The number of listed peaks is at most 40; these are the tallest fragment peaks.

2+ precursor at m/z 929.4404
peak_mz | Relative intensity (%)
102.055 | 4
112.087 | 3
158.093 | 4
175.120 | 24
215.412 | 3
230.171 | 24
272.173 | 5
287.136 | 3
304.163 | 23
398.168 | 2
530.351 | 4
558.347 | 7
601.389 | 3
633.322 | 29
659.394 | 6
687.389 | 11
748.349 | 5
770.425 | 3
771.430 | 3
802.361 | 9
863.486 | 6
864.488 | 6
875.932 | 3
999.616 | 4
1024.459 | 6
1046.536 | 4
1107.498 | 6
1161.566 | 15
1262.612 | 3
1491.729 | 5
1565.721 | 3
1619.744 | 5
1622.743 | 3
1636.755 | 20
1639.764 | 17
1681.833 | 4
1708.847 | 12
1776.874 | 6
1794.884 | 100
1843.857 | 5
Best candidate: [Acetyl]-ASK[TMT6plex]EM[Oxidation]FEDTVEER
Confidence in the match: 0.99
PTMs: acetylation on the N-terminus, a TMT 6/10/11-plex tag on K3 and oxidation on M5 | Elemental formula: C75[13C]4H125N18[15N]O30S | Monoisotopic mass: 1856.8665 Da | Precursor mass error: -0.1 ppm | Matched intensity: 45% | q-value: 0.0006 | Source protein: Histone-binding protein RBBP7 (RBBP7, Q16576) | Residues the ladder does not order: A1-K3, F6-E7, T9-E11
Peak annotations: 633.322 -> y5, 175.120 -> y1, 230.171 -> whole tag, 304.163 -> y2, 1161.566 -> b8-CH4SO, 687.389 -> b4, 558.347 -> b3, 1024.459 -> y8, 659.394 -> a4, 1107.498 -> y9-CH4SO, 748.349 -> y6, 158.093 -> y1-NH3, 1046.536 -> b7-CH4SO, 102.055 -> Imm-E, 530.351 -> a3, 1262.612 -> b9-CH4SO, 112.087 -> Imm-R-NH3, 287.136 -> y2-NH3, 770.425 -> b5-CH4SO

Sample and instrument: The sample is from Homo sapiens. Conditions of this sample: strain: iPSC line with NKX2-1 GFP and SFTPC tdTomato reporters; material: iPSC-derived alveolar epithelial type 2 cells; genotype: doxycycline-inducible KRAS G12D in AAVS1; extract: whole proteome; tmt mix: doxycycline vs vehicle. enzyme=trypsin. Recorded on Q Exactive HF-X. Where isotope peaks gave a fragment's charge, it was converted to its singly charged m/z.